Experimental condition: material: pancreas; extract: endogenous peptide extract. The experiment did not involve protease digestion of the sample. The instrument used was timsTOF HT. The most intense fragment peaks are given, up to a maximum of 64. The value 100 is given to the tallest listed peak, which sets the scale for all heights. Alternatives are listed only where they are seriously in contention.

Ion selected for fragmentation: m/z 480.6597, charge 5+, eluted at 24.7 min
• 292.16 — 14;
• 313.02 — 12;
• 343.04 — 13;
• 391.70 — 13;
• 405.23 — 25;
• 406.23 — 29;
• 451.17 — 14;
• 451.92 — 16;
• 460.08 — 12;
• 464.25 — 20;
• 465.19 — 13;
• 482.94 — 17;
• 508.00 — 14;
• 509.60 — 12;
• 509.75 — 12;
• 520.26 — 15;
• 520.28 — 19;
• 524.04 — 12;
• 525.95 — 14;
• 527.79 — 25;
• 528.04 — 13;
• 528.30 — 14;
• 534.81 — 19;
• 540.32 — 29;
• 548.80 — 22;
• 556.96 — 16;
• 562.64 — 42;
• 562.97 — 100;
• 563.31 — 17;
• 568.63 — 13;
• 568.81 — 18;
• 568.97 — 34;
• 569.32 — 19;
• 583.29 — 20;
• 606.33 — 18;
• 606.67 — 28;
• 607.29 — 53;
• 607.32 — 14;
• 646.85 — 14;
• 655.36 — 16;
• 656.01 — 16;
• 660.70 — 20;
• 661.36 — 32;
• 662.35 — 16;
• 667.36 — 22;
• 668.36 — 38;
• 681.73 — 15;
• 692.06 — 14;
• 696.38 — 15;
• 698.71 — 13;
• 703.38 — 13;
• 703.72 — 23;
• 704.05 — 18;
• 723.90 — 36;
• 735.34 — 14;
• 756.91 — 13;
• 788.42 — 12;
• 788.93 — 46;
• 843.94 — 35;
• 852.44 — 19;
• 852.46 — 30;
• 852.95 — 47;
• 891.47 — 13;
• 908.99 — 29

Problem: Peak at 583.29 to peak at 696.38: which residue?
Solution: The difference is 113.09, which corresponds to leucine or isoleucine (L/I), residue mass 113.08.

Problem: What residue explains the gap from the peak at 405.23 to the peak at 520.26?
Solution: Gap of 115.03 observed, consistent with residue mass 115.03 for aspartate (D).

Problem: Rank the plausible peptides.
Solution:
1. GAYKYIQELWRKKQSDVMR	very strong

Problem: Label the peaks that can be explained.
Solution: 405.23 -> y3 | 482.94 -> y11 3+ | 520.26 -> y4 | 525.95 -> y12 3+ | 568.63 -> y13 3+ | 583.29 -> b5 | 606.33 -> y14 3+ | 606.67 -> y14 3+ isotope | 607.29 -> y5 | 660.70 -> y15 3+ | 667.36 -> y10 2+ | 696.38 -> b6 | 698.71 -> b17 3+ | 703.38 -> y16 3+ | 723.90 -> y11 2+ | 735.34 -> y6 | 788.42 -> y12 2+ | 843.94 -> y13-NH3 2+ | 852.46 -> y13 2+ | 908.99 -> y14 2+

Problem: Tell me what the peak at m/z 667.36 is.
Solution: m/z 667.36 = y10 2+; the last 10 residues (WRKKQSDVMR), charge 2+.

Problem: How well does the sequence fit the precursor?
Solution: +1.7 ppm, based on a calculated m/z of 480.6589.

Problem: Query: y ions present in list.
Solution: y3, y4, y5, y6, y10, y11, y12, y13, y14, y15 and y16.

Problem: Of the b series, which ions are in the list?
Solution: b5, b6 and b17.